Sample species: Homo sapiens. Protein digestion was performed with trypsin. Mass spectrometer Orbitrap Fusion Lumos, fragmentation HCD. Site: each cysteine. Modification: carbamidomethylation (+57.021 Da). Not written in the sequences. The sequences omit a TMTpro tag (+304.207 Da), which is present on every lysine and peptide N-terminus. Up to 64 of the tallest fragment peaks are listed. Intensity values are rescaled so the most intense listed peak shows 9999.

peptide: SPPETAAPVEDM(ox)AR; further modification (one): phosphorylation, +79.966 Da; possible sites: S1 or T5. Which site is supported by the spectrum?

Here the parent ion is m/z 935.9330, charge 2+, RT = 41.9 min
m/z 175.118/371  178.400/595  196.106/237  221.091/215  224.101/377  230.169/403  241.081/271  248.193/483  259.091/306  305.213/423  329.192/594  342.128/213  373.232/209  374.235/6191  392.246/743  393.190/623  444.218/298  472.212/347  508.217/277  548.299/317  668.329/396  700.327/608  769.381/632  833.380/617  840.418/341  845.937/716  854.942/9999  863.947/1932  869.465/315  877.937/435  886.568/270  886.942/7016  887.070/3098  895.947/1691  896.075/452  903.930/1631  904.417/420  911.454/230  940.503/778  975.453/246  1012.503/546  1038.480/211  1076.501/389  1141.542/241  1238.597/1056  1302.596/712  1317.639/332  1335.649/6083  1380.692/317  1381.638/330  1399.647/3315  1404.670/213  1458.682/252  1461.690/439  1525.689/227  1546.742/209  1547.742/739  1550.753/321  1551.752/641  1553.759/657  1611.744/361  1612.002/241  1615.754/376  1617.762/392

What is seen for y13^2+ at 700.327, y12 at 1302.596 and y13 at 1399.647 fits S1 and does not fit T5. S1 is the modified position, so the peptide reads S(ph)PPETAAPVEDM(ox)AR.

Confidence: 99%
Ion assignments: 886.942 is precursor-98^2+, 1335.649 is y13-64, 1399.647 is y13, 903.930 is precursor-64^2+, 1238.597 is y12-64, 940.503 is b7-98, 1302.596 is y12, 769.381 is y7-64, 393.190 is y3, 833.380 is y7, 700.327 is y13^2+, 329.192 is y3-64, 1012.503 is y10-64, 305.213 is cleaved tag, 904.417 is y8, 668.329 is y13-64^2+, 1076.501 is y10, 175.118 is y1, 472.212 is b1, 840.418 is y8-64, 1381.638 is y13-18, 1380.692 is b11-98, 869.465 is b6-98, 444.218 is a1, 508.217 is y4, 975.453 is y9, 1141.542 is y11-64, 911.454 is y9-64, 1038.480 is b7